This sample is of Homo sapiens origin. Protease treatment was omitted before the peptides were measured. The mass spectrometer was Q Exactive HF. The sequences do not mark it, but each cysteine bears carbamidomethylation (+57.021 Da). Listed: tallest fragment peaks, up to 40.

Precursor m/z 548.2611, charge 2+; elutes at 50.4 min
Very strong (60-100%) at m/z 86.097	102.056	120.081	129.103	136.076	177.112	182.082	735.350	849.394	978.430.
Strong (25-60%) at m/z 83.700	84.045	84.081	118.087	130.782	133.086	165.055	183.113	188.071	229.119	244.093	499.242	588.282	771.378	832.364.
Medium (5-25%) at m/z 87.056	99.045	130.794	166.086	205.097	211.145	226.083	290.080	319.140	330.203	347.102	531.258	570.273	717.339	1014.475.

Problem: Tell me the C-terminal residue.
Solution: Valine, symbol V.

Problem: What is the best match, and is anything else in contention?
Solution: KLCEGFNEV (secure, 99%)

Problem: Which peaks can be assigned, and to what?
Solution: 84.045 Imm-E-H2O; 84.081 Imm-K-NH3; 86.097 Imm-L/I; 87.056 Imm-N; 102.056 Imm-E; 118.087 y1; 120.081 Imm-F; 229.119 y2-H2O; 319.140 int. GFN; 347.102 int. CEG; 531.258 b4; 570.273 b5-H2O; 588.282 b5; 717.339 b6-H2O; 735.350 b6; 832.364 b7-NH3; 849.394 b7; 978.430 b8

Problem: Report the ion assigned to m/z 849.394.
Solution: m/z 849.394 is labelled b7, which refers to the first 7 residues (KLCEGFN), charge 1+.

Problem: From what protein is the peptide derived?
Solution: Coiled-coil-helix-coiled-coil-helix domain-containing protein 2 (CHCHD2, Q9Y6H1), residues 132 to 140.